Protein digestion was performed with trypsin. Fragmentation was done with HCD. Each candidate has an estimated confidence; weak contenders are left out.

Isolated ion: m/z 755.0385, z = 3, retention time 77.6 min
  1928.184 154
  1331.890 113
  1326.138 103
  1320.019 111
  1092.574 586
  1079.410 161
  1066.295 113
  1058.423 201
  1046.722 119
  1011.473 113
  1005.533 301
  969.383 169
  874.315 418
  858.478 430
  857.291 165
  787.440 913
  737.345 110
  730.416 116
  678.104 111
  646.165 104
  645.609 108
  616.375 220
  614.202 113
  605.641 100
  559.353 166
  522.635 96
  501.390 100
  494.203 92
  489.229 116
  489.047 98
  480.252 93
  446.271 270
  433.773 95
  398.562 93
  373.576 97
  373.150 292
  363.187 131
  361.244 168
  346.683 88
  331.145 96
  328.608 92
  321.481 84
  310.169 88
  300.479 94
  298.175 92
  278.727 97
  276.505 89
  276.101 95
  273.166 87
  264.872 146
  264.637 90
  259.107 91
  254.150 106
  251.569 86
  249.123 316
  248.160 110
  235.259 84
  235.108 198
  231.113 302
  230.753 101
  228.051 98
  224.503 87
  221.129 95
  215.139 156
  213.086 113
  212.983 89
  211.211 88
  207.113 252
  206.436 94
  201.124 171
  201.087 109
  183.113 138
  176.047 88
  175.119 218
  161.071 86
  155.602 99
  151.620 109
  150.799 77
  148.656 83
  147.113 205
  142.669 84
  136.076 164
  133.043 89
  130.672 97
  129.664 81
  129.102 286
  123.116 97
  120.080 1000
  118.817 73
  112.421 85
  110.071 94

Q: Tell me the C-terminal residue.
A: Arginine, written R.

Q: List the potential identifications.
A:
  QSGEDNQDLAISFAGNGLSALR: 99%

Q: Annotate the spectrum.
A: 175.119 (y1+); 446.271 (y4+); 559.353 (y5+); 616.375 (y6+); 730.416 (y7+); 787.440 (y8+); 858.478 (y9+); 1005.533 (y10+); 1092.574 (y11+); 874.315 (b8+); 1058.423 (b10+); 614.202 (b6-NH3+); 857.291 (b8-NH3+); 969.383 (b9-H2O+); 120.080 (immonium F)

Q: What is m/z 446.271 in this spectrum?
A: The peak at m/z 446.271 comes from y4+, that is, the last 4 residues (SALR), charge 1+.

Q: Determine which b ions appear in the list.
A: b8 and b10.

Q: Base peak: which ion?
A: The peak at m/z 120.080 is immonium F: the immonium ion of phenylalanine.

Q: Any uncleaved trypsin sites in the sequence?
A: Zero.